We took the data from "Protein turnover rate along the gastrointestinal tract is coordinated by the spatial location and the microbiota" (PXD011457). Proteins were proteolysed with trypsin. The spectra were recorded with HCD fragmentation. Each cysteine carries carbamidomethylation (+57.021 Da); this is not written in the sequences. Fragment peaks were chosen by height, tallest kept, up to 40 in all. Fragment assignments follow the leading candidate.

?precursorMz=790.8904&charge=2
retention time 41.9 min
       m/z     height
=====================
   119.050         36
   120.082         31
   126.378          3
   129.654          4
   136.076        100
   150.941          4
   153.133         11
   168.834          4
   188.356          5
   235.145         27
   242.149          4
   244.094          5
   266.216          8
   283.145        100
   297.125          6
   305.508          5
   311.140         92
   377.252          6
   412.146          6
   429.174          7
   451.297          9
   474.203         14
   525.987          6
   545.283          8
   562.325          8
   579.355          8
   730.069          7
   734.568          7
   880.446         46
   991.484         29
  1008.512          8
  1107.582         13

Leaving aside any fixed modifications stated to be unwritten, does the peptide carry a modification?
Yes. On the peptide: a heavy SILAC label on K13.

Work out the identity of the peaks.
immonium F 120.082, immonium Y 136.076, y1 153.133, int. QL 242.149, int. DQ 244.094, y2 266.216, a2 283.145, b2 311.140, y3-NH3 377.252, int. DQGQ 429.174, y4 451.297, b3 474.203, y10-H2O^2 545.283, y5-NH3 562.325, y5 579.355, y8 880.446, y9-NH3 991.484, y9 1008.512, y10 1107.582

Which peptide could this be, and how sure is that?
YFYVQGEDQGQLK(+6)
How sure: 99%

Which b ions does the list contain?
b2 and b3.